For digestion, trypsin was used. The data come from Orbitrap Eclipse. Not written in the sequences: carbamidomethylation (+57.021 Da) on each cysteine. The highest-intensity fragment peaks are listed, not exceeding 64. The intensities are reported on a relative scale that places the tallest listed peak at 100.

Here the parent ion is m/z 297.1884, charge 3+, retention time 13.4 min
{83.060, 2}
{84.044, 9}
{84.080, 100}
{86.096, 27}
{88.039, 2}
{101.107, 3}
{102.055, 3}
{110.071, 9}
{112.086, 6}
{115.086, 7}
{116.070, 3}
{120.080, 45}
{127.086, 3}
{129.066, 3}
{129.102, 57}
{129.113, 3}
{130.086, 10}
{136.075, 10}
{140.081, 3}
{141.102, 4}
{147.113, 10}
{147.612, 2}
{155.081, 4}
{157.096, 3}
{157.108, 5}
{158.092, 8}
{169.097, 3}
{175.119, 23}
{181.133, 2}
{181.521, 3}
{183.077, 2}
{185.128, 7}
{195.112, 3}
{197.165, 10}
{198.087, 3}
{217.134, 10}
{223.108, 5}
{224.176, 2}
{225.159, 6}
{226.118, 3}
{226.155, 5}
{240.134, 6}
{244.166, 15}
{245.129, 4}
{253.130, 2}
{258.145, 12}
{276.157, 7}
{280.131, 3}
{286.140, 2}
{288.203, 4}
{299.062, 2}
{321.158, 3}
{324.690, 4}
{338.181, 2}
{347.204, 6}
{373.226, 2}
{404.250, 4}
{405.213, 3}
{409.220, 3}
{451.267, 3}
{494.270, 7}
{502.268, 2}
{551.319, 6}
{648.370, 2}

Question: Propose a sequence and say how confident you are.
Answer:
#1 KIPFKEK (confidence 0.99)

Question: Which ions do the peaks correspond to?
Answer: imm. K-17 = 84.080, y1-18 = 129.102, imm. F = 120.080, imm. L/I = 86.096, y2-18 = 258.145, y1 = 147.113, y1-17 = 130.086, imm. E-18 = 84.044, y2 = 276.157, y4 = 551.319, b2-17 = 225.159, y3 = 404.250, y5^2 = 324.690, internal-FKE = 405.213, imm. E = 102.055, a1 = 101.107, internal-PFKE = 502.268, b2-18 = 224.176, y5 = 648.370, internal-PFK = 373.226

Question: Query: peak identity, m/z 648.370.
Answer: m/z 648.370 is assigned as y5, that is, the last 5 residues (PFKEK), charge 1+.

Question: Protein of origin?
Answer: Preprotein translocase Sec61, putative (TGME49_269980, A0A125YSW4), residues 27 to 33.